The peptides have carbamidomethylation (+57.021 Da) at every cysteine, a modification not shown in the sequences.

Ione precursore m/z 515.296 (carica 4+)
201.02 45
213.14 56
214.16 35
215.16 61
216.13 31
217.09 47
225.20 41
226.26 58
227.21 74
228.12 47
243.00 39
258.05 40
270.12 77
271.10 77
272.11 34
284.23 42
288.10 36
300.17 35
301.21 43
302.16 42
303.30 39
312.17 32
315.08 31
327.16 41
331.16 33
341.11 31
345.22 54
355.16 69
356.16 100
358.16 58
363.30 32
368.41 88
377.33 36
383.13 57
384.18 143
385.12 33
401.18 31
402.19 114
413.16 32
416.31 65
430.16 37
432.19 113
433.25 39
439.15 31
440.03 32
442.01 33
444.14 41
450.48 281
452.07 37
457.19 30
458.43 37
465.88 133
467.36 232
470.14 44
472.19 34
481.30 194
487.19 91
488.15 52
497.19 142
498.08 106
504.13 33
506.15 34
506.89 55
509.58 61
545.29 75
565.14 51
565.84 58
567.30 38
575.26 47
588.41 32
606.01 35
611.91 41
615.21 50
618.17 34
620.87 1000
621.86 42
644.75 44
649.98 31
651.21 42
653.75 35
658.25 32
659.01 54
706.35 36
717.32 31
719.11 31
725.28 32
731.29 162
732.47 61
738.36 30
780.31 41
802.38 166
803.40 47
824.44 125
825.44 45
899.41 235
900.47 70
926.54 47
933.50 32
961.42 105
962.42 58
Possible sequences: {"VVPLREALSGHPAWLSGLR": "probable, 95%"}
Mods: none
Elemental formula: C94H152N28O24
Explained intensity: 35%
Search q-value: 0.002
From protein: Adenosine 5'-phosphosulfate reductase 1 (cysH, P94498)
Location: 126-144
Order taken from the database: P3-H11, L18-R19
Matched peaks: y2 (288.10), y3 (345.22), y7++ (402.19), y4 (432.19), y4 isotope (433.25), y8++ (450.48), y5 (545.29), y17+++ (620.87), y6 (731.29), y6 isotope (732.47), y7 (802.38), y7 isotope (803.40), y8 (899.41), y8 isotope (900.47)

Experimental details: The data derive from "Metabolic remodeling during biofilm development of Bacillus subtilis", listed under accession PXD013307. The biological source of the sample is Bacillus subtilis subsp. subtilis NCIB 3610 = ATCC 6051 = DSM 10. Conditions of this sample: strain: NCIB 3610; material: pellicle biofilm cells; time: 28 h. Peptides were produced with trypsin as the protease. Fragmentation used: HCD. The fragment scans are low resolution (about ±0.5 m/z).